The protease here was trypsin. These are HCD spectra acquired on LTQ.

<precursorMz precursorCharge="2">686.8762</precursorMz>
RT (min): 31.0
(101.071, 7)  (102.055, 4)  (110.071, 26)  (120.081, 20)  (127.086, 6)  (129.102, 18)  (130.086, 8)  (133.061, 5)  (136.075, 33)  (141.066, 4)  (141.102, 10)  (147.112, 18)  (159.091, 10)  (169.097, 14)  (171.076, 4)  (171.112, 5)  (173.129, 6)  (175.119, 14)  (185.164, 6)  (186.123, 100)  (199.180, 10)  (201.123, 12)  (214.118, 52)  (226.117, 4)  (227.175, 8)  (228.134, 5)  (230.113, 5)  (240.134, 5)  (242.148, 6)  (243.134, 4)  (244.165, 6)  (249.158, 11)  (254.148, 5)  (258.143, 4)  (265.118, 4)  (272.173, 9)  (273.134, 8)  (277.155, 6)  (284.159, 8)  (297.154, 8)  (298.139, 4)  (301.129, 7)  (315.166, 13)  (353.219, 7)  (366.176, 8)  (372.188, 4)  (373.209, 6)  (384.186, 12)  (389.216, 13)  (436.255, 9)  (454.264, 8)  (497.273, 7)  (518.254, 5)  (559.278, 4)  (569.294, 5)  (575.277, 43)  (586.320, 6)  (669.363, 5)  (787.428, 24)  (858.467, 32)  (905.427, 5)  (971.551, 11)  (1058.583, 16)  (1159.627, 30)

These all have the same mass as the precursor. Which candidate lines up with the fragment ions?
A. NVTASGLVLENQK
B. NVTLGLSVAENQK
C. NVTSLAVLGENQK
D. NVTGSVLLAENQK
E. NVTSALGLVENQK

Answer: C
Looking at matched b and y ions, we get 7 for A, 7 for B, 12 for C, 8 for D and 10 for E.

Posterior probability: 99%
Fragment matches: imm. Q = 101.071, imm. E = 102.055, y1-H2O+ = 129.102, y1-NH3+ = 130.086, y1+ = 147.112, internal-AV = 171.112, internal-VT-CO = 173.129, a2+ = 186.123, internal-VT = 201.123, b2+ = 214.118, y2-NH3+ = 258.143, b3-H2O+ = 297.154, b3-NH3+ = 298.139, b3+ = 315.166, y3-NH3+ = 372.188, internal-TSLA = 373.209, b4-H2O+ = 384.186, y3+ = 389.216, b5-H2O+ = 497.273, y4+ = 518.254, b6-NH3+ = 569.294, y5+ = 575.277, b6+ = 586.320, y7+ = 787.428, y8+ = 858.467, y9+ = 971.551, y10+ = 1058.583, y11+ = 1159.627